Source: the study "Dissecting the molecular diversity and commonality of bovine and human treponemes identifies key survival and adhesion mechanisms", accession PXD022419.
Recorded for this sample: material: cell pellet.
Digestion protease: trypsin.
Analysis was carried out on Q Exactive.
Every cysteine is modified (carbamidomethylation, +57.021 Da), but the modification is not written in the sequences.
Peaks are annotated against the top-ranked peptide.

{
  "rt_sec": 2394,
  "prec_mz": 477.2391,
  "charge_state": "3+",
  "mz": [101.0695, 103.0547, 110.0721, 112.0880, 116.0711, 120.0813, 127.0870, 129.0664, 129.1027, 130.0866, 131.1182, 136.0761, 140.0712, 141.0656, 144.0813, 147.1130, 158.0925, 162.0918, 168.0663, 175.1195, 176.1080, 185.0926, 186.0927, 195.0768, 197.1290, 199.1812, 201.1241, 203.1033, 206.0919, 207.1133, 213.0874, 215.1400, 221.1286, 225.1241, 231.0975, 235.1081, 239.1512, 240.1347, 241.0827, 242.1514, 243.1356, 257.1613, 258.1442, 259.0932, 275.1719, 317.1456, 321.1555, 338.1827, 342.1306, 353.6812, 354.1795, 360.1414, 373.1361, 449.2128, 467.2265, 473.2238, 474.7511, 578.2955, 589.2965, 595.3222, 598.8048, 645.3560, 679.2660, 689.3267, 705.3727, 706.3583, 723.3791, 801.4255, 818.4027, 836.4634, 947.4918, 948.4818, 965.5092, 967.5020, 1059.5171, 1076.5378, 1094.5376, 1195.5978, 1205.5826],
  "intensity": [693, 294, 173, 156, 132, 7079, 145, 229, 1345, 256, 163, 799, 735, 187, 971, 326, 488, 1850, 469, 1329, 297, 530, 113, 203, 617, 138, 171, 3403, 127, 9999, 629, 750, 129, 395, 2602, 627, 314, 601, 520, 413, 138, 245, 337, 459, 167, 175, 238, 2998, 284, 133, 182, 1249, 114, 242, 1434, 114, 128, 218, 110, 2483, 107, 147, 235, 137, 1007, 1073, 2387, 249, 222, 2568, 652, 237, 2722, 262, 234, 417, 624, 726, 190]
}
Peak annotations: 175.1195 = y1, 338.1827 = y2, 467.2265 = y3, 595.3222 = y4, 723.3791 = y5, 836.4634 = y6, 965.5092 = y7, 1195.5978 = y9, 235.1081 = b2, 158.0925 = y1-NH3, 321.1555 = y2-NH3, 449.2128 = y3-H2O, 578.2955 = y4-NH3, 705.3727 = y5-H2O, 706.3583 = y5-NH3, 353.6812 = y5-NH3++, 947.4918 = y7-H2O, 948.4818 = y7-NH3, 1076.5378 = y8-H2O, 589.2965 = y9-H2O++, 207.1133 = a2, 203.1033 = TE-CO internal, 213.0874 = TE-H2O internal, 215.1400 = EL-CO internal, 225.1241 = EL-H2O internal, 231.0975 = TE internal, 240.1347 = KE-H2O internal, 241.0827 = EE-H2O internal, 242.1514 = LQ internal, 243.1356 = EL internal, 257.1613 = QK internal, 258.1442 = KE internal, 259.0932 = EE internal, 342.1306 = TEE-H2O internal, 360.1414 = TEE internal, 473.2238 = TEEL internal, 101.0695 = Imm-Q, 112.0880 = Imm-R-NH3, 120.0813 = Imm-F, 136.0761 = Imm-Y
Proposed sequence: SFTEELQKEYR (99%)
Modifications: none
Molecular formula: C63H96N16O22
Error: +4.9 ppm
Bonds covered: 8 of 10
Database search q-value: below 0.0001
Precursor neutral mass: 1428.695 Da
Stretches of unproven order: S1-F2, T3-E4